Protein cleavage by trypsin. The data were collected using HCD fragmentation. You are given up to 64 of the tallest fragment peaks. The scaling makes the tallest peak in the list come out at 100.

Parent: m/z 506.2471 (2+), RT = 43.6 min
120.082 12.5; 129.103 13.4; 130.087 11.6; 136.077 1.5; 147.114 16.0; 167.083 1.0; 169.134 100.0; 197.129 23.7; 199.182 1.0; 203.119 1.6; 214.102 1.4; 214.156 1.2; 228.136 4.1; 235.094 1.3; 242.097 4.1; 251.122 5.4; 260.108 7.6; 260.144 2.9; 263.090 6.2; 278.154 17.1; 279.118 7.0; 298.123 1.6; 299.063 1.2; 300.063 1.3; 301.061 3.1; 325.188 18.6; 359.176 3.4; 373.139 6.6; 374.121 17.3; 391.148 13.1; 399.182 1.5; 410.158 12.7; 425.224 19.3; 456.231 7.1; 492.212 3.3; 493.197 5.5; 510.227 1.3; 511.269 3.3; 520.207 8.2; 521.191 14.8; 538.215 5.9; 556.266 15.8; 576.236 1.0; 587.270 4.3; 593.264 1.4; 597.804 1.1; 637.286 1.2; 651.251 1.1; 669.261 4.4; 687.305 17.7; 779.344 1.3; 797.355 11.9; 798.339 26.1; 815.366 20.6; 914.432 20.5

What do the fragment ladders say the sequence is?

Precursor m/z = 506.2471, charge = 2+, neutral mass = 1010.480 Da.

With water plus a proton (19.018) as the starting point, the y ladder from the C-terminus reads:
y1 147.114: +128.096 = K
y2 278.154: +131.040 = M
y3 425.224: +147.070 = F
y4 556.266: +131.042 = M
y5 687.305: +131.039 = M
y6 815.366: +128.061 = Q
y7 914.432: +99.066 = V
From the end of the y ladder to the whole peptide (MH+): 97.05 = P

With a proton (1.007) as the starting point, the b ladder from the N-terminus reads:
b2 197.129: +196.122 = possibly P + V
b3 325.188: +128.059 = Q
b4 456.231: +131.043 = M
b5 587.270: +131.039 = M
What is left from the last b ion to MH+ less water: 406.21 = a stretch that the mass alone does not identify

The peptide comes out as PVQMMFMK, calculated mass 1010.475 Da.

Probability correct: 0.99
Peak annotations:
y1	147.11
y2	278.15
y3	425.22
y4	556.27
y5	687.31
y6	815.37
y7	914.43
b2	197.13
b3	325.19
b4	456.23
b5	587.27
y1-H2O	129.10
y1-NH3	130.09
y2-H2O	260.14
y6-NH3	798.34
a2	169.13
VQ internal	228.14
MM-CO internal	235.09
MF-CO internal	251.12
QM internal	260.11
MM internal	263.09
MF internal	279.12
VQM internal	359.18
QMM internal	391.15
MMF internal	410.16
QMMF internal	538.22
imm F	120.08